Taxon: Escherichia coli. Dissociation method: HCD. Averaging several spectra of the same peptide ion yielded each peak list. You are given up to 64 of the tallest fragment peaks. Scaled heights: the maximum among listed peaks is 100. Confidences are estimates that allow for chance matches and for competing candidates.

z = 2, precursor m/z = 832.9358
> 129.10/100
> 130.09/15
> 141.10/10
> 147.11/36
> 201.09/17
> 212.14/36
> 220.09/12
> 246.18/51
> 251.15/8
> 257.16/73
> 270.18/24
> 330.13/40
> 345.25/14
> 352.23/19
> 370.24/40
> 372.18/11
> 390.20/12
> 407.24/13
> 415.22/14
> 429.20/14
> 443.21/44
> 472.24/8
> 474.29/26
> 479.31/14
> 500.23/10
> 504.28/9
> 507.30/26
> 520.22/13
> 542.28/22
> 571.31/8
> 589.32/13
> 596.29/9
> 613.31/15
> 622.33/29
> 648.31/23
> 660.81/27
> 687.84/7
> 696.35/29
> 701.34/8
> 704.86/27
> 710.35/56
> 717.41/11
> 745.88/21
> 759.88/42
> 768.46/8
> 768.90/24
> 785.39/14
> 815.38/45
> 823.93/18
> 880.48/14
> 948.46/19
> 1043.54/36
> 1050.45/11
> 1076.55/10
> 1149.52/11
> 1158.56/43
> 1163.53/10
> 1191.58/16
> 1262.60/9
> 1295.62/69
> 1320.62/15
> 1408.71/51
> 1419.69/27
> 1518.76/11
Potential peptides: {"[Carbamidomethyl]-AKLHDYYKDEVVK": "very strong, 98%"}
PTMs: carbamidomethylation on the N-terminus
Calculated monoisotopic mass: 1663.8570 Da
Cleavages seen: 12 of 12
Interpreted peaks: y1-H2O = 129.10, y1-NH3 = 130.09, y1 = 147.11, y2 = 246.18, internal LH = 251.15, b2 = 257.16, y3 = 345.25, b3-H2O = 352.23, b3 = 370.24, internal DEVV = 443.21, internal KDEV = 472.24, y4 = 474.29, a4 = 479.31, b4 = 507.30, y5-H2O = 571.31, y5 = 589.32, b9^2 = 596.29, b5 = 622.33, y10^2 = 648.31, b10^2 = 660.81, y11-NH3^2 = 696.35, b11-H2O^2 = 701.34, y11^2 = 704.86, b11^2 = 710.35, y6 = 717.41, b12^2 = 759.88, y12^2 = 768.90, b6 = 785.39, precursor-H2O^2 = 823.93, y7 = 880.48, b7 = 948.46, y8 = 1043.54, b8 = 1076.55, y9 = 1158.56, b9 = 1191.58, y10 = 1295.62, b10 = 1320.62, y11 = 1408.71, b11 = 1419.69, b12 = 1518.76